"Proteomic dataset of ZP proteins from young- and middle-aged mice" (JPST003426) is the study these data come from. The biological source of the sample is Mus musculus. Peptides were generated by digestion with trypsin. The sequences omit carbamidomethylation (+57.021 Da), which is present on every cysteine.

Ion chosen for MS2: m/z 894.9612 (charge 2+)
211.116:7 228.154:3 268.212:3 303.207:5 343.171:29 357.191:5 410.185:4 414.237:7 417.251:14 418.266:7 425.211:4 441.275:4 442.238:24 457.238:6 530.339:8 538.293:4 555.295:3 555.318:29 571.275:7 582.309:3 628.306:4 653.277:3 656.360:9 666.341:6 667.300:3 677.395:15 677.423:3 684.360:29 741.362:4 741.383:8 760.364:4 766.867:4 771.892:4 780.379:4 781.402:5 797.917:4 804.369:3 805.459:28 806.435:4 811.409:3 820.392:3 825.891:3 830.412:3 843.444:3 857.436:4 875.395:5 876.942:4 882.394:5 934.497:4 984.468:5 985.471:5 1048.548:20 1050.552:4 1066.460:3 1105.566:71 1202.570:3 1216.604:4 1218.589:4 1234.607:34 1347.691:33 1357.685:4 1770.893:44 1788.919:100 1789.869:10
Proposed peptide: VEGRELGSPYTGPDALK
Conf.: 0.75
Annotated peaks: 1105.566 -> y11+, 1347.691 -> y13+, 343.171 -> int(EGR), 684.360 -> b6+, 442.238 -> b4+, 1048.548 -> y10+, 741.383 -> b7+, 571.275 -> b5+, 666.341 -> b6-H2O+, 771.892 -> y15-H2O++, 425.211 -> b4-NH3+, 811.409 -> b8-NH3+